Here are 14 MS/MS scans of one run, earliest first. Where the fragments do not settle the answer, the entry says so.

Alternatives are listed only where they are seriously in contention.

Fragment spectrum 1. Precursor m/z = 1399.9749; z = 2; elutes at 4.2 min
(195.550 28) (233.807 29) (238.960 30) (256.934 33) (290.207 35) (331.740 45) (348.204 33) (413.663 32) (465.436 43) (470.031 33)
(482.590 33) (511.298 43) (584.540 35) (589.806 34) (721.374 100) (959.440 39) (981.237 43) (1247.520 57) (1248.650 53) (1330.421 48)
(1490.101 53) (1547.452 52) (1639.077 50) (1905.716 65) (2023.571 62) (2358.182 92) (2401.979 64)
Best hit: unknown
Precursor neutral mass: 2797.935 Da

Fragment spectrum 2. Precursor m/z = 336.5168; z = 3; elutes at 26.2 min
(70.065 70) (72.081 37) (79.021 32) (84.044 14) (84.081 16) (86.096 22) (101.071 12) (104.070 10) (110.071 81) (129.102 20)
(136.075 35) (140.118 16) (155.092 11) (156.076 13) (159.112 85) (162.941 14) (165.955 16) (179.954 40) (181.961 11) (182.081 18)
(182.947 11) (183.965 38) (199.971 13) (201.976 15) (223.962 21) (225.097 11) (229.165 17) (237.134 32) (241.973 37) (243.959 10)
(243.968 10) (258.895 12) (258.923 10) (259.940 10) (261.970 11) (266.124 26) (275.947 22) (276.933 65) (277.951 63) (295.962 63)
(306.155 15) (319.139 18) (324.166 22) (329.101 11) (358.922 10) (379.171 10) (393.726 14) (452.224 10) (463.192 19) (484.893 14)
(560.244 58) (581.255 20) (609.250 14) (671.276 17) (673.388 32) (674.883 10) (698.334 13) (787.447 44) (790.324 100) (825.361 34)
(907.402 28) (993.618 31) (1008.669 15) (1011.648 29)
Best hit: no peptide assigned
Precursor neutral mass: 1006.529 Da

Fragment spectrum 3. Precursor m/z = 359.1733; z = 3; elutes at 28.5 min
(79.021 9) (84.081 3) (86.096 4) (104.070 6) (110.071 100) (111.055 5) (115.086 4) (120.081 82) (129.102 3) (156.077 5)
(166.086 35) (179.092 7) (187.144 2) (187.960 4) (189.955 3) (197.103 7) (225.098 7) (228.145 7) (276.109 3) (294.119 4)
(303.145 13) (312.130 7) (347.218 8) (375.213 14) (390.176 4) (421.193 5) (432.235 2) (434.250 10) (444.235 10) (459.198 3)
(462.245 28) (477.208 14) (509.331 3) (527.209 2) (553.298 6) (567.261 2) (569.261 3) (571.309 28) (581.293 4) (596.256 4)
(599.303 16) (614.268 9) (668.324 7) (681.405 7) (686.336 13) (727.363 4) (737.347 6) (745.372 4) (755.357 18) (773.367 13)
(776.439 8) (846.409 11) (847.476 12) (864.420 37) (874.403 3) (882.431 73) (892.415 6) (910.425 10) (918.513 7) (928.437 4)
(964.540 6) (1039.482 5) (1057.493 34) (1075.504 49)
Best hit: RAFSHSSHF
Estimated confidence: firm
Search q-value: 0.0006
Precursor neutral mass: 1074.498 Da
Peak labels:
166.086	y1
303.145	y2
390.176	y3
477.208	y4
614.268	y5
228.145	b2
375.213	b3
462.245	b4
599.303	b5
686.336	b6
773.367	b7
910.425	b8
459.198	y4-18
596.256	y5-18
444.235	b4-18
581.293	b5-18
668.324	b6-18
755.357	b7-18
892.415	b8-18
347.218	a3
434.250	a4
571.309	a5
745.372	a7
882.431	a8
1075.504	precursor
197.103	internal SH-28
225.098	internal SH
294.119	internal SHS-18
312.130	internal SHS
110.071	imm(H)
120.081	imm(F)

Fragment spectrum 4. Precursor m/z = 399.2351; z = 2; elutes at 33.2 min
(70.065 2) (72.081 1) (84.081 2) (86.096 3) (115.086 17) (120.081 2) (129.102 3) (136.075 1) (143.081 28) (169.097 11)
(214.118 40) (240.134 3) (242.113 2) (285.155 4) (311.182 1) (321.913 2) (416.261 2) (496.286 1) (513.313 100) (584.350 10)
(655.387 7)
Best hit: AAAAPRAVA
Estimated confidence: good
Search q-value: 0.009
Precursor neutral mass: 796.456 Da
Peak labels:
416.261	y4
513.313	y5
584.350	y6
655.387	y7
143.081	b2
214.118	b3
285.155	b4
496.286	y5-17
115.086	a2
169.097	internal AP
240.134	internal AAP
70.065	imm(P)
72.081	imm(V)

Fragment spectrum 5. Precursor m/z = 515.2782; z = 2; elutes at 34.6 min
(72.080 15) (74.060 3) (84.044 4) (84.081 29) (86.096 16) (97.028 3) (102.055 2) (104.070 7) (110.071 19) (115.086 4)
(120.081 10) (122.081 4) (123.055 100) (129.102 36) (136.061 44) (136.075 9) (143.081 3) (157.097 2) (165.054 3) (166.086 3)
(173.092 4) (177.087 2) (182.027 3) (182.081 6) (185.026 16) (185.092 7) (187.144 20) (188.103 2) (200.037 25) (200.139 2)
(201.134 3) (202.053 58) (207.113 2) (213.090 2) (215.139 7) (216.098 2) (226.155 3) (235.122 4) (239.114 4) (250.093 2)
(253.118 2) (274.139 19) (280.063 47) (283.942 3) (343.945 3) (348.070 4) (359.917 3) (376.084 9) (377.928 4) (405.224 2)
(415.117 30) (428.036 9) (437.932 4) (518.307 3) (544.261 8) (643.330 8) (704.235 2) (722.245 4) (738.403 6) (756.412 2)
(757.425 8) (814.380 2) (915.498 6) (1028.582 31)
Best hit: HTPAHVLPSA
Estimated confidence: tentative
Precursor neutral mass: 1028.542 Da
Peak labels:
177.087	y2
274.139	y3
239.114	b2
544.261	b5
643.330	b6
756.412	b7
738.403	b7-18
72.080	imm(V)
74.060	imm(T)
86.096	imm(L/I)
110.071	imm(H)

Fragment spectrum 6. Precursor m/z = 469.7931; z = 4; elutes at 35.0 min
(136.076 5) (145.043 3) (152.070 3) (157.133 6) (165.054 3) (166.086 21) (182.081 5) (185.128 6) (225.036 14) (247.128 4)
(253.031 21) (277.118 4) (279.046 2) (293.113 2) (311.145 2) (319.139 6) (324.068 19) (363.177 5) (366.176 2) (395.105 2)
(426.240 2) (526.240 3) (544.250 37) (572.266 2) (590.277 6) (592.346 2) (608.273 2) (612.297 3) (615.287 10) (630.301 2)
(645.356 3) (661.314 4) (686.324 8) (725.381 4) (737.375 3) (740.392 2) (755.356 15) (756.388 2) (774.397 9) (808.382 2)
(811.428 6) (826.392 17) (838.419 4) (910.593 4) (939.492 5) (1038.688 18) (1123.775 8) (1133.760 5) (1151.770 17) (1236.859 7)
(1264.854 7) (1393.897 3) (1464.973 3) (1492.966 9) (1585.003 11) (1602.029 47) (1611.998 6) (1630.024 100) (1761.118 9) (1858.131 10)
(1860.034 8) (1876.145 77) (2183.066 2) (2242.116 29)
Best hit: not identified
Precursor neutral mass: 1875.143 Da

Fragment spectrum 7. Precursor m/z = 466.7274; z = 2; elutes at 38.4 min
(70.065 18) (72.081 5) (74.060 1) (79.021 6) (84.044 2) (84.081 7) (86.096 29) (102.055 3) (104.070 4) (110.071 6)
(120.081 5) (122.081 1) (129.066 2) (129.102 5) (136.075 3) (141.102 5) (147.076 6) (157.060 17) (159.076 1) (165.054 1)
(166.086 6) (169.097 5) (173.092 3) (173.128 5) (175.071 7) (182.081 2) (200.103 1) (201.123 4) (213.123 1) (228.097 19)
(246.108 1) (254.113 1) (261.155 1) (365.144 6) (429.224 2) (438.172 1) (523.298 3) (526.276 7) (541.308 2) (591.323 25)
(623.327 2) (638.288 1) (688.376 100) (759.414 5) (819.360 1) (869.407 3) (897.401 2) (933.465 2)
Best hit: LSNEGHIY
Estimated confidence: tentative
Precursor neutral mass: 931.440 Da
Peak labels:
182.081	y1
819.360	y7
201.123	b2
638.288	b6
173.128	a2
84.044	imm(E-18)
86.096	imm(L/I)
102.055	imm(E)
110.071	imm(H)
136.075	imm(Y)

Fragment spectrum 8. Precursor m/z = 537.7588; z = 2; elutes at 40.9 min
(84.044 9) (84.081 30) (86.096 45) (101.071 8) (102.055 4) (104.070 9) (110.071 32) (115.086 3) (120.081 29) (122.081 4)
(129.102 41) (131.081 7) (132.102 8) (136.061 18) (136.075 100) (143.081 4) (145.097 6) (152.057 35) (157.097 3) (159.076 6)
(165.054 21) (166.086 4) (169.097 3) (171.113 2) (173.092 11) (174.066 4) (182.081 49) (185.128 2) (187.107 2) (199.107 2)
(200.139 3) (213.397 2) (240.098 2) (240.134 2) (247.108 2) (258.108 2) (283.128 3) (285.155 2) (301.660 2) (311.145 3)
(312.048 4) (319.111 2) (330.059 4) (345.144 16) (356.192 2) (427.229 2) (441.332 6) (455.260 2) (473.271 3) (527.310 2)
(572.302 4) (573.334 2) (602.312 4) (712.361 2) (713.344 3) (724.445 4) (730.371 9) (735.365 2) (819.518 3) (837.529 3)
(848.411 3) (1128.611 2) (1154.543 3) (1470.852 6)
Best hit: SAKSVEQYY
Estimated confidence: good
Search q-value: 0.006
Precursor neutral mass: 1073.503 Da
Peak labels:
182.081	y1
345.144	y2
159.076	b2
473.271	b5
602.312	b6
301.660	b6^2+
730.371	b7
356.192	b4-18
455.260	b5-18
712.361	b7-18
713.344	b7-17
131.081	a2
84.044	imm(E-18)
84.081	imm(K-17)
101.071	imm(Q)
102.055	imm(E)
136.075	imm(Y)

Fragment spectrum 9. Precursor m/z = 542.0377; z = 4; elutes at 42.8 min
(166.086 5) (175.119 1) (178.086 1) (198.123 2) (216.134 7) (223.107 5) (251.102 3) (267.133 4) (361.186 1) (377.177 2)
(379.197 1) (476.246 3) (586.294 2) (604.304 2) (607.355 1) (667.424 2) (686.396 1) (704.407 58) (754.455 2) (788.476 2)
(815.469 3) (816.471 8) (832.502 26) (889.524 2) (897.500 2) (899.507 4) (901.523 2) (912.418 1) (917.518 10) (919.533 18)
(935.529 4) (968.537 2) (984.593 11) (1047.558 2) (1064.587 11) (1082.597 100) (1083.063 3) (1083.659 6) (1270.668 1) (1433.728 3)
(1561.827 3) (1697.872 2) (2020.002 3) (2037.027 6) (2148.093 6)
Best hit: KPNQPYRWLSYKQVSDR
Estimated confidence: good
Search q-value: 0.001
Precursor neutral mass: 2164.122 Da
Peak labels:
175.119	y1
377.177	y3
476.246	y4
604.304	y5
1697.872	y13
2037.027	y16
1270.668	b10
1433.728	b11
1561.827	b12
586.294	y5-18
2020.002	y16-17
1083.063	precursor^2+
Likely co-fragmented peptide: YSKPRLATF/2 at m/z 541.80, with y1 166.086, b2 251.102, y2 267.133, b3 379.197, y5 607.355, y6 704.407, b7 816.471, y7 832.502, b8 917.518, y8 919.533

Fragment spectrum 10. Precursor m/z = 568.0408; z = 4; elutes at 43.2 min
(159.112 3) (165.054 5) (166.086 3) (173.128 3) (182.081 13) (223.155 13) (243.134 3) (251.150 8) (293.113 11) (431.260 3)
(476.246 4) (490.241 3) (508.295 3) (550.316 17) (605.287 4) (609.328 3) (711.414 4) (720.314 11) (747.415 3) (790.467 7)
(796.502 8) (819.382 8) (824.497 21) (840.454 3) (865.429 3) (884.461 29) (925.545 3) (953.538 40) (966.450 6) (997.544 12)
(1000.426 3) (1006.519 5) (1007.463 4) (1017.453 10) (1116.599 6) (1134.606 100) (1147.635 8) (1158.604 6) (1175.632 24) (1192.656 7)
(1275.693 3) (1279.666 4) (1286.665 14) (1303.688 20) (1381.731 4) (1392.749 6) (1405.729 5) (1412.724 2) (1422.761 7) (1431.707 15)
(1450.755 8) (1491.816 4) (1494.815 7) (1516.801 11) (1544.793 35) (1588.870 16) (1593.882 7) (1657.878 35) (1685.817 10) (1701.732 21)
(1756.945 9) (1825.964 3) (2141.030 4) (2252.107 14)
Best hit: LQYAEDVLSGKVSADNTVGRF
Estimated confidence: fair
Precursor neutral mass: 2268.134 Da
Peak labels:
166.086	y1
966.450	y9
1450.755	y14
476.246	b4
605.287	b5
720.314	b6
819.382	b7
1303.688	b12
1286.665	b12-17
1275.693	a12

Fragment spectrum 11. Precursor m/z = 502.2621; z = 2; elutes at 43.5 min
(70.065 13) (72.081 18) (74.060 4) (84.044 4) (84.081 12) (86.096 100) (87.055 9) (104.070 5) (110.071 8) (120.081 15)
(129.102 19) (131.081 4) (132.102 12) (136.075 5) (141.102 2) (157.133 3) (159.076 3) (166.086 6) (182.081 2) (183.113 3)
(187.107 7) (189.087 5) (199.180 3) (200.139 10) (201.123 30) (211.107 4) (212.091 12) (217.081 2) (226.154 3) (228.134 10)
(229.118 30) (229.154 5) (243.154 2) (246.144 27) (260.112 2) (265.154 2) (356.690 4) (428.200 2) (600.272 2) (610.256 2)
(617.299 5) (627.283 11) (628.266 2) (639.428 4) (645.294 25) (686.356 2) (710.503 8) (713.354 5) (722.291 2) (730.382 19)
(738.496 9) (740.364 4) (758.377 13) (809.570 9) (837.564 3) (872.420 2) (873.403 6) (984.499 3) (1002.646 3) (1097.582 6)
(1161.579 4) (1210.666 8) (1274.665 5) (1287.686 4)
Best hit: SARDNTINL
Estimated confidence: firm
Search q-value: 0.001
Precursor neutral mass: 1002.510 Da
Peak labels:
132.102	y1
246.144	y2
159.076	b2
645.294	b6
758.377	b7
872.420	b8
228.134	y2-18
229.118	y2-17
627.283	b6-18
628.266	b6-17
740.364	b7-18
428.200	b8-17^2+
131.081	a2
617.299	a6
730.382	a7
74.060	imm(T)
86.096	imm(L/I)
87.055	imm(N)

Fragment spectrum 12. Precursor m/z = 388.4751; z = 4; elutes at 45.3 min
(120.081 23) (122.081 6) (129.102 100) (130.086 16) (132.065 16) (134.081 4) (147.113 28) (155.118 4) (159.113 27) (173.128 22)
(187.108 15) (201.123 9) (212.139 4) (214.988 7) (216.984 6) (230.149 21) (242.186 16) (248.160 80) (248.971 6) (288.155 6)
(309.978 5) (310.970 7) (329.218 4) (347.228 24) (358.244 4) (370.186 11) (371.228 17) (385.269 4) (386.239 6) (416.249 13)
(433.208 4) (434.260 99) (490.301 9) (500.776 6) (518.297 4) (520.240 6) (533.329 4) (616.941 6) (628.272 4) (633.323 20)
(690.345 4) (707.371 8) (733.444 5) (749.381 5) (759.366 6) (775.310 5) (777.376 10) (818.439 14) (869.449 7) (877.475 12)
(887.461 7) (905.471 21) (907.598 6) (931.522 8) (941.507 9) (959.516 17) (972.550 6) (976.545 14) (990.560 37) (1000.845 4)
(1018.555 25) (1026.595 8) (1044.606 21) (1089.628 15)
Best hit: LKEFDGKSLVSVTK
Estimated confidence: firm
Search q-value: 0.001
Precursor neutral mass: 1549.871 Da
Peak labels:
147.113	y1
248.160	y2
347.228	y3
434.260	y4
533.329	y5
733.444	y7
242.186	b2
371.228	b3
518.297	b4
633.323	b5
690.345	b6
818.439	b7
905.471	b8
1018.555	b9
129.102	y1-18
130.086	y1-17
230.149	y2-18
329.218	y3-18
416.249	y4-18
887.461	b8-18
500.776	b9-18^2+
490.301	a4
877.475	a8
990.560	a9
159.113	internal VS-28
173.128	internal SL-28
187.108	internal VS
201.123	internal SL
288.155	internal SVT
386.239	internal GKSL
520.240	internal KEFD
120.081	imm(F)

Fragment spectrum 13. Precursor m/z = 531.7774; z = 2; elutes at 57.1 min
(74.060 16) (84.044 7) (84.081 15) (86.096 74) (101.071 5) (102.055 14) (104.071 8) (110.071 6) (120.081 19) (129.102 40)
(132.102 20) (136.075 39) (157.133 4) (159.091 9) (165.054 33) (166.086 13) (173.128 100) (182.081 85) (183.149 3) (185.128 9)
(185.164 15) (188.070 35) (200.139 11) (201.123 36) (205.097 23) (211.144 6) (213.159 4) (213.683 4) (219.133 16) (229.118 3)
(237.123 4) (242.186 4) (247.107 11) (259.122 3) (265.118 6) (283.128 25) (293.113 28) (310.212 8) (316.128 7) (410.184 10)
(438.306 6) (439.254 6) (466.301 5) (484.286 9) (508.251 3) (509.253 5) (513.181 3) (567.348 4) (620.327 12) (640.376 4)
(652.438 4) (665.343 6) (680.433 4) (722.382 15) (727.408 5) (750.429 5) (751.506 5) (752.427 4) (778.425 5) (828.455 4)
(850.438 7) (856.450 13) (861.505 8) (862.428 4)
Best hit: KLANGGVSMW
Estimated confidence: tentative
Precursor neutral mass: 1061.540 Da
Peak labels:
205.097	y1
242.186	b2
484.286	b5
640.376	b7
727.408	b8
84.081	imm(K-17)
86.096	imm(L/I)
159.091	imm(W)
Likely co-fragmented peptide: TVIKPLVEY/2 at m/z 531.32, with y1 182.081, b2 201.123, y5 620.327, b6 652.438, b7 751.506, y7 861.505

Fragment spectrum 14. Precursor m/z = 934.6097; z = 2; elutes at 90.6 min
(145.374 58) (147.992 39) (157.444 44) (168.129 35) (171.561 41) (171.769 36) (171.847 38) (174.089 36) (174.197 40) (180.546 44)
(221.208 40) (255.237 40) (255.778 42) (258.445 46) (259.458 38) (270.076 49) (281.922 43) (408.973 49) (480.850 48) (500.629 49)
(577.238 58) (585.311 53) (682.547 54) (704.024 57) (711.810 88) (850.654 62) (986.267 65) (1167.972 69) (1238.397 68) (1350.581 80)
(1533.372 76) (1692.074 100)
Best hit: none found
Precursor neutral mass: 1867.205 Da

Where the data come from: Species in the dataset: Homo sapiens and Human immunodeficiency virus 1. Conditions of this sample: strain: CD4.221-C*12:02; material: B lymphoblastoid cells; treatment: HIV-1 NL4-3 infection; genotype: virus wild type; time: 3 days post infection; extract: HLA class I peptides (W6/32 immunoprecipitation); fraction: odd fraction pool. Digestion: none; peptides measured without protease treatment. Spectra were acquired on Q Exactive HF.